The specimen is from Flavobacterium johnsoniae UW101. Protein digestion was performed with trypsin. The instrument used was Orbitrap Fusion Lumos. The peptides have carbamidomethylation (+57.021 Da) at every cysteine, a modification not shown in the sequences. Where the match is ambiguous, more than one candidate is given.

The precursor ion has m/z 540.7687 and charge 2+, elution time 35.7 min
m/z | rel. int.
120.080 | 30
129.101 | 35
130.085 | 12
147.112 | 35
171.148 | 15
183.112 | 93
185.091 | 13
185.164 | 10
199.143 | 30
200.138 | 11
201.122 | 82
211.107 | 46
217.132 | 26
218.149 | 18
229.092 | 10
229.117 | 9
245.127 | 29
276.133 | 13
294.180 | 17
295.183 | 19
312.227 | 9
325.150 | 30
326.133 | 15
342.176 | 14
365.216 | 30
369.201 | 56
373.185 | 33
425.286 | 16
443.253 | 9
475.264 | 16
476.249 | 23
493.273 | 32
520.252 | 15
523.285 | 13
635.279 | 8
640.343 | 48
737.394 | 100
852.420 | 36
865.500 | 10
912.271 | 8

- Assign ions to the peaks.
  120.080 imm F, 129.101 y1-H2O+, 130.085 y1-NH3+, 147.112 y1+, 200.138 y2-H2O+, 201.122 a2+, 211.107 b2-H2O+, 217.132 int PF-CO, 218.149 y2+, 229.117 b2+, 245.127 int PF, 276.133 int FQ, 326.133 b3-H2O+, 365.216 y3+, 369.201 y6++, 373.185 int PFQ, 475.264 y4-H2O+, 476.249 y8++, 493.273 y4+, 520.252 int PFQF, 640.343 y5+, 737.394 y6+, 852.420 y7+

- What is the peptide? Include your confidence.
  EVDPFQFAK (prob. 0.99)